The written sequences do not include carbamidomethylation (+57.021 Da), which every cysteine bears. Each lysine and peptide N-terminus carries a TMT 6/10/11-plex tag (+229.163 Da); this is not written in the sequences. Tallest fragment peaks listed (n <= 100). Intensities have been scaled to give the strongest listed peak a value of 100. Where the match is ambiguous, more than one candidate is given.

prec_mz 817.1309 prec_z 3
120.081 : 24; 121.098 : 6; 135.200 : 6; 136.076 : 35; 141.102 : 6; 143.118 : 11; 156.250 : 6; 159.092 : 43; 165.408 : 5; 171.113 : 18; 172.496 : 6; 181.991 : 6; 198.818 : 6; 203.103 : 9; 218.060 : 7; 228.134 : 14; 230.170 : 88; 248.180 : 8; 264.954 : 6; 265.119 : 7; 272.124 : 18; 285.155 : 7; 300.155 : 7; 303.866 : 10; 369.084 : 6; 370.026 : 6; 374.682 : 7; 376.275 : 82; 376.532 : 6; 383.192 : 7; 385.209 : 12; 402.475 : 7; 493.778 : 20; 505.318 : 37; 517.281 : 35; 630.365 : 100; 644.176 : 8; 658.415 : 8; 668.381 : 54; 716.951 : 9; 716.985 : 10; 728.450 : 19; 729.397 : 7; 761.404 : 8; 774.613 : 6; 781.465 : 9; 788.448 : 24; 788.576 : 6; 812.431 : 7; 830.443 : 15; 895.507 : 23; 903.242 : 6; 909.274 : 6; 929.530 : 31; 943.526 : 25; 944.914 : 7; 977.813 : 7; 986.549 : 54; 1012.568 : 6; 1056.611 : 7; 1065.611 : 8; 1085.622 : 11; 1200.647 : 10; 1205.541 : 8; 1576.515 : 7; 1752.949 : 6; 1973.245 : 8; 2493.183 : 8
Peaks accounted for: 136.08: imm(Y) | 143.12: LG-CO internal | 159.09: imm(W) | 171.11: LG internal | 228.13: LN internal | 230.17: cleaved tag | 272.12: GVD internal | 285.16: GLN internal | 300.16: DAL internal | 376.28: y_1 | 385.21: LGVD internal | 505.32: y_2 | 517.28: b_3 | 630.37: b_4 | 668.38: y_3 | 781.47: y_4 | 895.51: y_5 | 929.53: b_6 | 986.55: b_7 | 1065.61: y_7 | 1085.62: b_8 | 1200.65: b_9
Peptide: GTELWLGVDALGLNIYEK
Confidence: very strong
Modifications: only the fixed ones
Chemical formula: C108[13C]8H183N23[15N]2O32
Theoretical neutral mass: 2448.3670 Da
Bonds covered: 12 of 17
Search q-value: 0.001
Neutral mass: 2448.371 Da
Order not shown by the fragments: G1-E3, W5-L6, A10-L11, G12-L13

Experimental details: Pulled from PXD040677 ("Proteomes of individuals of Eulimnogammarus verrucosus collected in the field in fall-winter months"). The sample: organism: Eulimnogammarus verrucosus; material: whole body; setting: lake littoral, field collected. Digestion was done with trypsin. Spectrometer: Q Exactive HF. Processing: isotope clusters collapsed and converted to charge 1; other peaks left as measured.